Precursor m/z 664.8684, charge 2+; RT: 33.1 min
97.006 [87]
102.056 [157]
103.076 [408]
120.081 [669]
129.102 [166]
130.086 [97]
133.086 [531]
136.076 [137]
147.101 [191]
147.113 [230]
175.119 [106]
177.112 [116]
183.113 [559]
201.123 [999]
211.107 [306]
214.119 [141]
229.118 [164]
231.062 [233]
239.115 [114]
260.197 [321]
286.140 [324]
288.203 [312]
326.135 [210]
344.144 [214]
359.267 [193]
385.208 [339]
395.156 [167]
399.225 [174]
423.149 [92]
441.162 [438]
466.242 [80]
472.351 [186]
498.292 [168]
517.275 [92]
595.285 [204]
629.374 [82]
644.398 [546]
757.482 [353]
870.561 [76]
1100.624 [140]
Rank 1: EVDDLIGDIVLK - 99%
Modifications: none | Elemental formula: C59H101N13O21 | Theoretical neutral mass: 1327.7235 Da | Precursor mass error: -0.9 ppm | Cleavages seen: 9 of 11 | From protein: Bis(5'-adenosyl)-triphosphatase enpp4 (Enpp4, Q8BTJ4) | Residues the ladder does not order: E1-V2, G7-D8
Ion assignments: y_1 +K (147.113) | y_2 +L (260.197) | y_3 +V (359.267) | y_4 +I (472.351) | y_6 +GD (644.398) | y_7 +I (757.482) | y_8 +L (870.561) | y_10 +DD (1100.624) | b_2 +EV (229.118) | b_3 +D (344.144) | y_1-H2O (129.102) | y_1-NH3 (130.086) | b_2-H2O (211.107) | b_3-H2O (326.135) | b_4-H2O (441.162) | a_1 (102.056) | a_2 (201.123) | internal DD (231.062) | internal IGD (286.140) | internal GDIV (385.208) | internal DLIG (399.225)

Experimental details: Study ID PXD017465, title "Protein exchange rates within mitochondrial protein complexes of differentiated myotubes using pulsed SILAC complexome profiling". The biological material was derived from Mus musculus. Differentiated mouse C2C12 myotubes were pulse-labelled with heavy SILAC amino acids for 6 or 7 hours. Mitochondrial complexes were separated by blue native PAGE and the gel was cut into 48 slices, to measure protein exchange rates within mitochondrial complexes. Sample details: strain: C2C12; material: differentiated myotubes, mitochondrial fraction; treatment: pulsed SILAC heavy arginine and lysine; time: 6 hours labelling. The proteins underwent trypsin digestion. Instrument = Q Exactive; fragmentation = HCD.